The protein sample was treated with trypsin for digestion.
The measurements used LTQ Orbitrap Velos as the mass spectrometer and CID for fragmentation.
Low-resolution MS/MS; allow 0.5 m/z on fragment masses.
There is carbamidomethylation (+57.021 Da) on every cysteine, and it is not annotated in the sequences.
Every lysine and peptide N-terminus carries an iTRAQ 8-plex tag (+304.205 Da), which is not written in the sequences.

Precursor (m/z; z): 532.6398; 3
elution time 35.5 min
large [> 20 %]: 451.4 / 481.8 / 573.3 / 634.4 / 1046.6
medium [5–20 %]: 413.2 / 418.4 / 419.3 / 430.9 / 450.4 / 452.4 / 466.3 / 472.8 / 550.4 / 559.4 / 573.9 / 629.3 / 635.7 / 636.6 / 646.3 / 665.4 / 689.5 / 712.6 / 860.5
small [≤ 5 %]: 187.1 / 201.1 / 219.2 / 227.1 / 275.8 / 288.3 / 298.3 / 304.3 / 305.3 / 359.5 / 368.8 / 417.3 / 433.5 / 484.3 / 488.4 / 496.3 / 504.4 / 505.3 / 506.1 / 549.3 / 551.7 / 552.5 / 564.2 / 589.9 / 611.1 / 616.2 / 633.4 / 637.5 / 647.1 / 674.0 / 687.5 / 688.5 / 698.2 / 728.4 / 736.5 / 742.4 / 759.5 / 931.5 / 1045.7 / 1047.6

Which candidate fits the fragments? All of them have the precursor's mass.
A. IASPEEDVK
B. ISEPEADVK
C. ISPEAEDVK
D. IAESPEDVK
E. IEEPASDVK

Answer: B

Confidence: high
Assignments: y1 = 451.4, b3 = 634.4, b8^2 = 573.3, b7 = 1046.6, y6^2 = 481.8, b1 = 418.4, y3 = 665.4, y2 = 550.4, b6^2 = 466.3, b5 = 860.5, y6-H2O^2 = 472.8, y1 isotope = 452.4, b5^2 = 430.9, b1 isotope = 419.3, y2^2 = 275.8, b7 isotope = 1047.6, b2 = 505.3, y4 = 736.5, b6 = 931.5, y4^2 = 368.8